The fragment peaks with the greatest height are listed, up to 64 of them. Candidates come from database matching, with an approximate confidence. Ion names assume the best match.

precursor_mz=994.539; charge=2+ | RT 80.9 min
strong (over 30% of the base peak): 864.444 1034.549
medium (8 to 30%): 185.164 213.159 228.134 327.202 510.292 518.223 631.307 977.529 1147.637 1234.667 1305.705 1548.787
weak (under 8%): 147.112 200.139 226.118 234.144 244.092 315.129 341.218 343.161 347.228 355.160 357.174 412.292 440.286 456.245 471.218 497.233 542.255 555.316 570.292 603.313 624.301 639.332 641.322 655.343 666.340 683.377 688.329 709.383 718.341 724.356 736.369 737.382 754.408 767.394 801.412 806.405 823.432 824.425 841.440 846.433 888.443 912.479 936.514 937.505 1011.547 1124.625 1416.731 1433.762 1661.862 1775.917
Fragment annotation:
147.11 → y(1) +K
234.14 → y(2) +S
347.23 → y(3) +L
510.29 → y(4) +Y
639.33 → y(5) +E
767.39 → y(6) +Q
864.44 → y(7) +P
977.53 → y(8) +I
1034.55 → y(9) +G
1147.64 → y(10) +L
1234.67 → y(11) +S
1305.71 → y(12) +A
1433.76 → y(13) +Q
1548.79 → y(14) +D
1661.86 → y(15) +L
1775.92 → y(16) +N
213.16 → b(2) +VI
327.20 → b(3) +N
440.29 → b(4) +L
555.32 → b(5) +D
683.38 → b(6) +Q
754.41 → b(7) +A
841.44 → b(8) +S
1011.55 → b(10) +LG
1124.63 → b(11) +I
846.43 → y(7)-H2O
1416.73 → y(13)-NH3
666.34 → b(6)-NH3
737.38 → b(7)-NH3
823.43 → b(8)-H2O
936.51 → b(9)-H2O
937.51 → b(9)-NH3
185.16 → a(2)
412.29 → a(4)
200.14 → IN-CO internal
226.12 → PQ internal
228.13 → IN internal
244.09 → DQ internal
315.13 → DQA internal
341.22 → INL internal
343.16 → NLD internal
355.16 → PQE internal
357.17 → LDQ internal
456.25 → INLD internal
471.22 → NLDQ internal
518.22 → PQEY internal
631.31 → PQEYL internal
718.34 → PQEYLS internal
Peptide call: VINLDQASLGIPQEYLSK (99%)
Modifications: none
Monoisotopic mass: 1987.0626 Da
Matched intensity: 92%
Bonds covered: 16 of 17
Species: Nasonia vitripennis
Measured neutral mass: 1987.063 Da
Order not fixed by the main ion series: V1-I2

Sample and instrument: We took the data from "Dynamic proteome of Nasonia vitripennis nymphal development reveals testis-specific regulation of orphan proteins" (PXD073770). Origin (species): Nasonia vitripennis. Peptides were generated by digestion with trypsin. The instrument in this experiment was Q Exactive HF.